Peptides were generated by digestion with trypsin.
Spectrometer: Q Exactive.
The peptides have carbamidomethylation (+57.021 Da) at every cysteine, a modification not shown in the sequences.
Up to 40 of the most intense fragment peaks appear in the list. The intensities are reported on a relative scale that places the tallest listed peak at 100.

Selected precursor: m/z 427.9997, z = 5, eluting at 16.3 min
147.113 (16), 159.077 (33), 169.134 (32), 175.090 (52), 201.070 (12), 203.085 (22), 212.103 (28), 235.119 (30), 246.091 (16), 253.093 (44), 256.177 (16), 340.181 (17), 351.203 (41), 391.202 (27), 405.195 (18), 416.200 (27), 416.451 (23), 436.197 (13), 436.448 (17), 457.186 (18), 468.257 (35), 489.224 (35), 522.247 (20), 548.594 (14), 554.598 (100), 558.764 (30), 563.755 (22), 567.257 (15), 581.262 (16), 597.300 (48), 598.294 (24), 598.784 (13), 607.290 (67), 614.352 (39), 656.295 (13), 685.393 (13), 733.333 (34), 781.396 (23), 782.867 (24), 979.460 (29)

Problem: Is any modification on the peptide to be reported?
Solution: Yes, it bears deamidation on N18.

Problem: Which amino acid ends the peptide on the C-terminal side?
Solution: Lysine, K.

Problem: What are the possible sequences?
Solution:
1) GTAMNPVDHPHGGGEGRN[+0.9840]FGK (prob. 90%)

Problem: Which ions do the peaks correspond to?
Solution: {"y1": 147.113, "y3": 351.203, "y6 2+": 340.181, "y10": 979.460, "y11 2+": 558.764, "y12 2+": 607.290, "y12 3+": 405.195, "y14 2+": 733.333, "y14 3+": 489.224, "y15 2+": 782.867, "y15 3+": 522.247, "y16 3+": 554.598, "b2": 159.077, "b3-H2O": 212.103, "b5-H2O": 457.186, "int. AM-CO": 175.090, "int. AM": 203.085, "int. HP": 235.119, "int. MN": 246.091, "int. DH": 253.093}